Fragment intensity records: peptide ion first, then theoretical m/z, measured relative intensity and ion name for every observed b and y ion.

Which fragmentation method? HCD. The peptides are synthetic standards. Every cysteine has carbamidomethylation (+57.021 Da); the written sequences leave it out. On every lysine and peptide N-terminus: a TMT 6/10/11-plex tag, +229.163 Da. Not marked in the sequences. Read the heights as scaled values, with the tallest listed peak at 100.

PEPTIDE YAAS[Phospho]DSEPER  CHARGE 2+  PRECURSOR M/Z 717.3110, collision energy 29
175.119 69 y1
393.234 30 b1
401.214 87 y3
464.271 12 b2
535.308 13 b3
617.289 100 y5
732.316 21 y6
817.333 26 b5
1033.408 21 b7

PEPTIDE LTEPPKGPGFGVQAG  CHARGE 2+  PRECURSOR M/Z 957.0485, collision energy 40
275.135 4 y3
343.254 94 b1
444.302 66 b2
573.345 100 b3
591.368 18 b7^2+
668.405 15 b9^2+
670.397 22 b4
732.367 10 y8
741.940 12 b10^2+
767.450 3 b5
770.450 24 b11^2+
789.389 9 y9
819.985 5 b12^2+
884.014 5 b13^2+
1146.647 8 y10
1243.700 13 y11
1340.752 24 y12

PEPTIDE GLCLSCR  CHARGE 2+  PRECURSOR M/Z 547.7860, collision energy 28
175.119 100 y1
287.192 24 b1
335.150 14 y2
400.276 30 b2
422.182 14 y3
535.266 11 y4
560.306 63 b3
673.390 68 b4
695.296 27 y5
760.422 70 b5
808.380 14 y6
920.453 40 b6

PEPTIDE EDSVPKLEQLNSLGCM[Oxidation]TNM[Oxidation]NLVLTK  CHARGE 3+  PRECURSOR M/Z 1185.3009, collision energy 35
359.213 12 b1
376.276 57 y1
474.240 64 b2
477.323 61 y2
557.829 16 b6^2+
561.272 30 b3
590.407 100 y3
614.371 18 b7^2+
660.340 50 b4
678.892 34 b8^2+
689.476 63 y4
742.922 44 b9^2+
799.464 23 b10^2+
802.560 21 y5
856.485 48 b11^2+
900.001 50 b12^2+
916.603 26 y6
956.543 30 b13^2+
985.054 21 b14^2+
1065.069 17 b15^2+
1114.651 21 b6
1177.681 11 y8
1227.735 8 b7
1356.777 16 b8

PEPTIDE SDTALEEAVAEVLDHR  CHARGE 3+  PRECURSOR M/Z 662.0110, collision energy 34
175.119 13 y1
312.178 100 y2
320.182 5 y5^2+
384.704 6 y6^2+
420.222 23 y7^2+
427.205 16 y3
432.229 5 b2
469.756 14 y8^2+
505.275 10 y9^2+
533.277 8 b3
540.289 31 y4
569.796 5 y10^2+
604.314 83 b4
634.318 2 y11^2+
639.357 36 y5
690.859 2 y12^2+
717.398 84 b5
768.400 47 y6
839.437 97 y7
846.441 52 b6
938.505 29 y8
975.483 25 b7
1009.543 14 y9
1046.520 38 b8
1138.585 5 y10
1145.589 5 b9
1216.626 1 b10
1267.628 2 y11
1345.668 1 b11

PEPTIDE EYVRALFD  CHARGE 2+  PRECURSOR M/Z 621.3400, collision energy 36
281.113 3 y2
359.213 3 b1
389.226 5 b4^2+
424.745 2 b5^2+
481.287 5 b6^2+
522.276 4 b2
554.821 5 b7^2+
621.336 100 y5
720.404 1 y6
777.446 1 b4
848.483 1 b5
883.467 4 y7
961.567 1 b6

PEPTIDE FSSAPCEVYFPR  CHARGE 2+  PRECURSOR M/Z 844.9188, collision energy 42
175.119 41 y1
272.172 64 y2
377.239 54 b1
419.240 19 y3
464.271 37 b2
551.303 54 b3
582.303 13 y4
622.340 100 b4
681.372 22 y5
719.393 1 b5
810.414 5 y6
879.423 12 b6
970.445 3 y7
1008.466 31 b7
1067.498 15 y8
1107.534 8 b8
1138.535 4 y9
1225.567 4 y10
1270.598 1 b9
1312.599 9 y11

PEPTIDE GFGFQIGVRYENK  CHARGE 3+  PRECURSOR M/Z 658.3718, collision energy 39
287.192 30 b1
376.276 70 y1
434.260 23 b2
490.319 61 y2
491.282 52 b3
519.301 9 y6^2+
547.811 14 y7^2+
596.345 30 b9^2+
604.353 9 y8^2+
619.361 45 y3
638.350 66 b4
668.383 9 y9^2+
741.917 11 y10^2+
742.398 23 b11^2+
766.409 100 b5
770.428 27 y11^2+
782.425 66 y4
799.420 11 b12^2+
843.962 16 y12^2+
879.493 27 b6
936.514 30 b7
938.526 9 y5
1035.583 9 b8
1094.616 7 y7

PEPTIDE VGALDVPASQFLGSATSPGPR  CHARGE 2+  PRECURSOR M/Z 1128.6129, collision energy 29
175.119 1 y1
272.172 1 y2
329.239 17 b1
386.260 7 b2
426.246 9 y4
457.297 17 b3
513.278 3 y5
570.381 14 b4
614.326 2 y6
685.408 100 b5
736.878 2 y15^2+
772.395 2 y8
784.477 55 b6
829.416 8 y9
881.529 2 b7
942.500 5 y10
952.567 4 b8
1039.599 3 b9
1089.569 6 y11
1167.657 4 b10
1217.627 4 y12
1304.659 6 y13
1314.725 4 b11
1375.696 5 y14
1427.810 4 b12
1472.749 83 y15
1484.831 1 b13
1571.818 45 y16
1642.900 2 b15
1686.845 14 y17
1743.948 2 b16
1799.929 7 y18
1830.980 3 b17
1870.966 2 y19
1927.987 12 y20

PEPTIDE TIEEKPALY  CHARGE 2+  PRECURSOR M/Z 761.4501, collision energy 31
295.165 3 y2
331.218 21 b1
444.302 13 b2
463.255 8 y4
530.326 57 b5^2+
573.345 17 b3
578.853 8 b6^2+
614.371 76 b7^2+
670.913 100 b8^2+
702.387 22 b4
820.513 17 y5
949.556 13 y6
1059.645 10 b5
1078.598 14 y7
1191.682 15 y8

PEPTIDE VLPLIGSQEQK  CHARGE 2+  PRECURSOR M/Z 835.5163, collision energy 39
329.239 100 b1
376.276 17 y1
442.323 52 b2
504.334 12 y2
539.375 4 b3
614.859 1 y9^2+
633.377 6 y3
652.460 9 b4
761.435 3 y4
765.544 4 b5
822.565 1 b6
848.468 4 y5
905.489 14 y6
1018.573 6 y7
1131.657 2 y8
1228.710 10 y9
1341.794 1 y10

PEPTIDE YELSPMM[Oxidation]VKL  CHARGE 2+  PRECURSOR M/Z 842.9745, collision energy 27
393.234 33 b1
489.360 31 y2
522.276 53 b2
588.428 12 y3
635.360 56 b3
722.392 96 b4
777.427 100 b9^2+
963.557 53 y6
1050.589 32 y7
1097.521 6 b7
1163.673 21 y8
1196.589 14 b8
1292.716 17 y9

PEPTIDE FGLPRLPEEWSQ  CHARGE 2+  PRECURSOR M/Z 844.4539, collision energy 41
147.076 25 y1
234.108 25 y2
377.239 27 b1
420.188 3 y3
434.260 55 b2
547.344 100 b3
570.342 18 b8^2+
634.864 37 b9^2+
727.903 8 b10^2+
775.326 14 y6
800.498 10 b5
888.410 3 y7
913.582 3 b6
1139.677 11 b8
1141.564 33 y9
1254.648 5 y10
1268.720 14 b9
1311.669 26 y11